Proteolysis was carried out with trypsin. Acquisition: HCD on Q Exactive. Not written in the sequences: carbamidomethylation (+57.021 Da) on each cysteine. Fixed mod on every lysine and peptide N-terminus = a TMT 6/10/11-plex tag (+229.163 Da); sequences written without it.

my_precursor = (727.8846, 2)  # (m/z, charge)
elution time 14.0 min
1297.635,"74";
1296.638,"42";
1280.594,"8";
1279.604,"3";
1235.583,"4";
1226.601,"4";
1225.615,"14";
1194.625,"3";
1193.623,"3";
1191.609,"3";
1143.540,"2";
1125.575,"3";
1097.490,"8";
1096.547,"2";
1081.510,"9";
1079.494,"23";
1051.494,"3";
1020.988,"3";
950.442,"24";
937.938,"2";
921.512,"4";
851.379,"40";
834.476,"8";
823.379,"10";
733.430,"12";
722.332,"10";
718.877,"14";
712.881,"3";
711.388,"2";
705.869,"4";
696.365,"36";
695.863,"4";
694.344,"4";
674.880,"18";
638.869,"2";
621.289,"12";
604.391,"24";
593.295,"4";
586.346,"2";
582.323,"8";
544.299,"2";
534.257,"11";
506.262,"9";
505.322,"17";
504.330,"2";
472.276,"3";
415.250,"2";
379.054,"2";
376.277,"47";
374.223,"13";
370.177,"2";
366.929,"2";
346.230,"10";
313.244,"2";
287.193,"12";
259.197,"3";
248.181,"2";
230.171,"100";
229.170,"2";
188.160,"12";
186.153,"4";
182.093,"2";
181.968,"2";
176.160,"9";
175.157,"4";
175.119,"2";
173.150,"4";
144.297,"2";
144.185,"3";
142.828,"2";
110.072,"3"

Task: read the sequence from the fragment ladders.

The neutral mass calculated from the precursor m/z 727.8846 and charge 2+ is 1453.755 Da.

We read the y series from the C-terminus, starting from water plus a proton (19.018):
y1 376.277: +357.259 = K(+229.16)
y2 505.322: +129.045 = E
y3 604.391: +99.069 = V
y4 733.430: +129.039 = E
y5 834.476: +101.046 = T
y6 921.512: +87.036 = S
Difference between MH+ and the last y ion: 533.25 = a gap of unknown composition

b fragments, read from the N-terminus, starting with one proton (1.007):
b1 287.193: +286.186 = G with the terminal +229.16
b2 374.223: +87.030 = S
b3 534.257: +160.034 = C(+57.02)
b4 621.289: +87.032 = S
b5 722.332: +101.043 = T
b6 851.379: +129.047 = E
b7 950.442: +99.063 = V
b8 1079.494: +129.052 = E
End of the b ladder to MH+ - H2O: 357.26 = K(+229.16)

This spectrum was matched to GSCSTEVEK, which has a computed mass of 1453.749 Da.

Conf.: 99%
Ion assignments:
376.277: y1 +K
505.322: y2 +E
604.391: y3 +V
733.430: y4 +E
834.476: y5 +T
921.512: y6 +S
287.193: b1 +G
374.223: b2 +S
534.257: b3 +C
621.289: b4 +S
722.332: b5 +T
851.379: b6 +E
950.442: b7 +V
1079.494: b8 +E
259.197: a1
346.230: a2
506.262: a3
593.295: a4
694.344: a5
823.379: a6
1051.494: a8
718.877: p-H2O²⁺
230.171: whole tag